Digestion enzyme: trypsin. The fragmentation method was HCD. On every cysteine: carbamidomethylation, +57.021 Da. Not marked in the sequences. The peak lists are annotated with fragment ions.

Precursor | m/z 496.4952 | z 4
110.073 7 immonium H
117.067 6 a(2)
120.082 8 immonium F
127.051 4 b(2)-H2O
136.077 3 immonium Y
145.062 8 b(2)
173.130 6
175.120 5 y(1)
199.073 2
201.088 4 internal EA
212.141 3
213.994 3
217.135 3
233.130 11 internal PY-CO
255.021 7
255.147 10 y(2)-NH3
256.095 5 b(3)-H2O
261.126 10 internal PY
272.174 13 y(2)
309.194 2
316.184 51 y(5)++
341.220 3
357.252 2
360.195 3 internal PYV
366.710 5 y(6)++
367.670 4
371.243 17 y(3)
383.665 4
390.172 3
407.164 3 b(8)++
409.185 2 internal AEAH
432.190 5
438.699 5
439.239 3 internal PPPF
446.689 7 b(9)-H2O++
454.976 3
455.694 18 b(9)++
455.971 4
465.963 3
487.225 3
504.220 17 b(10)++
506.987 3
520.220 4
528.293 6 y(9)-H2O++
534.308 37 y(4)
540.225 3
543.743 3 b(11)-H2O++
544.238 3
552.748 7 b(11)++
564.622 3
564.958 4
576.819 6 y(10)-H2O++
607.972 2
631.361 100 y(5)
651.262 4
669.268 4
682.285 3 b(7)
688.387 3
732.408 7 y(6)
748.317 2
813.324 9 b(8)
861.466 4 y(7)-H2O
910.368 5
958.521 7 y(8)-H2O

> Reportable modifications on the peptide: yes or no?
No, nothing to report.

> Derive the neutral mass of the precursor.
The calculation (m/z − 1.00728) × 4 returns 1981.952 Da.

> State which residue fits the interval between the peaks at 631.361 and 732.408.
The gap amounts to 101.047; the matching residue is threonine (T) at residue mass 101.048.

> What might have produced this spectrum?
GSEAEAHMPPPFTPYVPR, 0.99

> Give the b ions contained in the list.
b2, b7, b8, b9, b10 and b11.

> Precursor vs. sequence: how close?
By calculation the m/z is 496.4912, which means an error of +8.1 ppm.

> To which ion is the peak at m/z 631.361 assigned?
The peak at m/z 631.361 is y(5): the last 5 residues (PYVPR), charge 1+.

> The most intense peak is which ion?
The identity of the m/z 631.361 peak is y(5): the last 5 residues (PYVPR), charge 1+.